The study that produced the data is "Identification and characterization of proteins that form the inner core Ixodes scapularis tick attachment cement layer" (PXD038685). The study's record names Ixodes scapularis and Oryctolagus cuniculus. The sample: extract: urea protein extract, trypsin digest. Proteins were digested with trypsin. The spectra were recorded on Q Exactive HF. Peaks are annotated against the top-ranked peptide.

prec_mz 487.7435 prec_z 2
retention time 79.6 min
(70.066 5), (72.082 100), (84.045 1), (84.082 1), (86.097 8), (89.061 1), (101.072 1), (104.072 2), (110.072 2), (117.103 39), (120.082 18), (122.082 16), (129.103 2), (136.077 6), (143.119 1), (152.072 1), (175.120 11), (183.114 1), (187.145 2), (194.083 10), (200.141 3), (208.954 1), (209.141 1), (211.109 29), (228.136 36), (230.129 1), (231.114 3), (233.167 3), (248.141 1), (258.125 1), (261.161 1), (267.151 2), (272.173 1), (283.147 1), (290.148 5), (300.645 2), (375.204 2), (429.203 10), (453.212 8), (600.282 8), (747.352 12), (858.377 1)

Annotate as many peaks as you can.
- y1 +R, 175.120
- y2 +D, 290.148
- y3 +Y, 453.212
- y4 +F, 600.282
- y4++, 300.645
- y5 +F, 747.352
- b2 +VQ, 228.136
- b3 +F, 375.204
- y6-NH3, 858.377
- y6-H2O++, 429.203
- b2-NH3, 211.109
- a2, 200.141
- imm V, 72.082
- imm Q-NH3, 84.045
- imm Q, 101.072
- imm F, 120.082
- imm Y, 136.077

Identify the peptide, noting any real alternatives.
VQFFYDR 99%